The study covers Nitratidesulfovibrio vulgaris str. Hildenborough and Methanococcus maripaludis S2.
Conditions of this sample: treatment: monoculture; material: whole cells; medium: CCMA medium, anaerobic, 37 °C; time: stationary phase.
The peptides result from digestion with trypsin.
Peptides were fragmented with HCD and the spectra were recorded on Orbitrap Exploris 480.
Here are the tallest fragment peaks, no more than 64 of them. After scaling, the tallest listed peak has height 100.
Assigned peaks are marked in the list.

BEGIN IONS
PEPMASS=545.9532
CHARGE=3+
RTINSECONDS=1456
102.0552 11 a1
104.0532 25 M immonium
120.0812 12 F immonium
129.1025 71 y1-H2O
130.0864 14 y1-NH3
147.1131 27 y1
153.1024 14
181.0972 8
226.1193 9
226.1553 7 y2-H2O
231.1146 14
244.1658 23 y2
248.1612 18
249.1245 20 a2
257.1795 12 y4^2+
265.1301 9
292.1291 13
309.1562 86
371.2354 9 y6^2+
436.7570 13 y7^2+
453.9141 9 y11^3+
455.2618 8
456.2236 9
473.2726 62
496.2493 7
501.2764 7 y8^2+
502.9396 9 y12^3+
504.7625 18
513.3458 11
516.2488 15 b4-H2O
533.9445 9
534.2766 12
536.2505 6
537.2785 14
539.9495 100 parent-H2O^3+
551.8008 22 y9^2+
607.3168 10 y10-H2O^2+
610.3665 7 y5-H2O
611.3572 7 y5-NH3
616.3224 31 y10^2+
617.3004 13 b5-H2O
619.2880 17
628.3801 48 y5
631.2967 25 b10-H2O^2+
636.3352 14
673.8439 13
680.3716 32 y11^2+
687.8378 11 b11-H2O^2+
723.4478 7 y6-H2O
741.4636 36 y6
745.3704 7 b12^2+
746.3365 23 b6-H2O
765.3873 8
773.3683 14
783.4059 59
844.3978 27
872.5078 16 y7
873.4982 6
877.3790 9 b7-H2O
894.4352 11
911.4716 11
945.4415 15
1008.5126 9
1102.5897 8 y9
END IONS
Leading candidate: EFKETEMIDRLPK - 0.99
Modified residues: none | Formula: C72H118N18O23S | Theoretical neutral mass: 1634.8338 Da | Error: +2.4 ppm | Share of listed intensity explained: 57% | From protein: Threonine synthase (thrC, Q6M0Y3) | Organism: Methanococcus maripaludis